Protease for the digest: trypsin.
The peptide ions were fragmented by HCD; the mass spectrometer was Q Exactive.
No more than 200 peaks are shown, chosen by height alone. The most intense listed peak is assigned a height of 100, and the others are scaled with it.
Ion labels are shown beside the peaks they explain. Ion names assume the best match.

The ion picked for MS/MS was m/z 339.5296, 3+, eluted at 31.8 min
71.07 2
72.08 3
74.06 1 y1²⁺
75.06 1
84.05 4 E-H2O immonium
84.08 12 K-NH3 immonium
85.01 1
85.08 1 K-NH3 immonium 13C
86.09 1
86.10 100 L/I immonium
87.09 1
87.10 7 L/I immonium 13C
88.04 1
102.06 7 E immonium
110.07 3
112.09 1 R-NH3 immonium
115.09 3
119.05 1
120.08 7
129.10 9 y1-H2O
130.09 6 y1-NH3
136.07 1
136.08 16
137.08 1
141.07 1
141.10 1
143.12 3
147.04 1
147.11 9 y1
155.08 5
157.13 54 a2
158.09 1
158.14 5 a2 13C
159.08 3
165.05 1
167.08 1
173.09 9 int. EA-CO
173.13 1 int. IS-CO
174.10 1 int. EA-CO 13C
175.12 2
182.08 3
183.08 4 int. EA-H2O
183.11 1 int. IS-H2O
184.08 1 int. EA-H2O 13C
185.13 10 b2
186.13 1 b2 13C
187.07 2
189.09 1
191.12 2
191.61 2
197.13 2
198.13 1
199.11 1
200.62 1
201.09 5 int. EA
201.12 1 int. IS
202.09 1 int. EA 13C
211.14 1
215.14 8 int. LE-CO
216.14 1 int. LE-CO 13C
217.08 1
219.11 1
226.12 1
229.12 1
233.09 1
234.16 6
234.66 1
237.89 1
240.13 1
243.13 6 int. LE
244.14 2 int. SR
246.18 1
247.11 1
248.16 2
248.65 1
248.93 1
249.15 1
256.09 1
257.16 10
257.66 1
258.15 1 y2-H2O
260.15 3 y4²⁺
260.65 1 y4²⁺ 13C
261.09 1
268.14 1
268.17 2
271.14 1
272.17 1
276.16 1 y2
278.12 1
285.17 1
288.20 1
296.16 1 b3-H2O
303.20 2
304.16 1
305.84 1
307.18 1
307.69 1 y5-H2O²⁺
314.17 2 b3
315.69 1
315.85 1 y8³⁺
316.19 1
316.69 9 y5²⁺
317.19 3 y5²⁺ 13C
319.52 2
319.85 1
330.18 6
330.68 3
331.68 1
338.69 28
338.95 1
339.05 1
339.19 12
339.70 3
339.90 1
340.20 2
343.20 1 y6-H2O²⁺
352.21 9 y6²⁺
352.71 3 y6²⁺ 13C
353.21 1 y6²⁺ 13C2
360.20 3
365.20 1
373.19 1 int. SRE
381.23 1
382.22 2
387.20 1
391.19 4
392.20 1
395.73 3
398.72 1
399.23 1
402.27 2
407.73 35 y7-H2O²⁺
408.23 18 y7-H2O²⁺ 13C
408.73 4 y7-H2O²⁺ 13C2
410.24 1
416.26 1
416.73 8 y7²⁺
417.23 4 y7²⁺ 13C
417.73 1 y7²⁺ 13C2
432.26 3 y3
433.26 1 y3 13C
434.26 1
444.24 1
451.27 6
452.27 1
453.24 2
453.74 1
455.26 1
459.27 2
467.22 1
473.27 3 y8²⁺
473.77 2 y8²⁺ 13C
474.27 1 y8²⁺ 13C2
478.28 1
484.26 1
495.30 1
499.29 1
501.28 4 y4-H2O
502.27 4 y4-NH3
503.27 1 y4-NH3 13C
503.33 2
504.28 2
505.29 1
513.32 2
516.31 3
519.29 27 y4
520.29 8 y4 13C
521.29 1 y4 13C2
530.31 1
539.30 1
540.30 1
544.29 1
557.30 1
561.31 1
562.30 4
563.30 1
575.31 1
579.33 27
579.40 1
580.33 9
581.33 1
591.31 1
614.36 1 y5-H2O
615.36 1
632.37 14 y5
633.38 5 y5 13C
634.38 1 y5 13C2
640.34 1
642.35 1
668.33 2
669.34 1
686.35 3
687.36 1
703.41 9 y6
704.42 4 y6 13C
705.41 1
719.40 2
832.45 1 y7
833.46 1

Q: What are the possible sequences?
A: ALEAISREK, 99%